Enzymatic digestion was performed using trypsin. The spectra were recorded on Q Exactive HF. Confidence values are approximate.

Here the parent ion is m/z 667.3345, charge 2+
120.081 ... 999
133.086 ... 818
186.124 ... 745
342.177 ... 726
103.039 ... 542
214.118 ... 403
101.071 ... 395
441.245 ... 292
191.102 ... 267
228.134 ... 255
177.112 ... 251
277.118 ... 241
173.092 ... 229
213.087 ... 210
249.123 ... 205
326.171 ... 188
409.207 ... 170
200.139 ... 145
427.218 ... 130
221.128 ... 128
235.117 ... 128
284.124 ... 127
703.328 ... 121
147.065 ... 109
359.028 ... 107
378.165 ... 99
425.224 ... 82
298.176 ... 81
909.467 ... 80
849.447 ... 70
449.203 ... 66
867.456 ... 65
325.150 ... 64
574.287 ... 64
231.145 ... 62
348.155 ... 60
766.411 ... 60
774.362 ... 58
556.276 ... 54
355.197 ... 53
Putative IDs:
- NVQVPDITFEAT: firm
PTMs: none
Calculated monoisotopic mass: 1332.6561 Da
Bonds covered: 6 of 11
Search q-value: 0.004
Protein: Lipid-binding serum glycoprotein N-terminal domain-containing protein (LOC102170799, A0A452FIU2)
Position in protein: 99-110
Species: Capra hircus
Measured neutral mass: 1332.654 Da
Cleavage: one end was not made by the enzyme
Order taken from the database: N1-V2, P5-I7, F9-E10, A11-T12
Peak assignments:
120.081 ... 999 (F immonium)
133.086 ... 818 (n/a)
186.124 ... 745 (a2+)
342.177 ... 726 (b3+)
103.039 ... 542 (n/a)
214.118 ... 403 (b2+)
101.071 ... 395 (Q immonium)
441.245 ... 292 (b4+)
191.102 ... 267 (y2+)
228.134 ... 255 (int(VQ))
177.112 ... 251 (n/a)
277.118 ... 241 (int(FE))
173.092 ... 229 (y2-H2O+)
213.087 ... 210 (int(PD))
249.123 ... 205 (int(TF))
326.171 ... 188 (int(PDI))
409.207 ... 170 (n/a)
200.139 ... 145 (int(VQ-CO))
427.218 ... 130 (int(PDIT))
221.128 ... 128 (int(TF-CO))
235.117 ... 128 (n/a)
284.124 ... 127 (n/a)
703.328 ... 121 (int(PDITFE))
147.065 ... 109 (n/a)
359.028 ... 107 (n/a)
378.165 ... 99 (int(TFE))
425.224 ... 82 (n/a)
298.176 ... 81 (n/a)
909.467 ... 80 (n/a)
849.447 ... 70 (b8-H2O+)
449.203 ... 66 (y4-H2O+)
867.456 ... 65 (b8+)
325.150 ... 64 (b3-NH3+)
574.287 ... 64 (int(PDITF))
231.145 ... 62 (n/a)
348.155 ... 60 (int(FEA))
766.411 ... 60 (b7+)
774.362 ... 58 (n/a)
556.276 ... 54 (n/a)
355.197 ... 53 (n/a)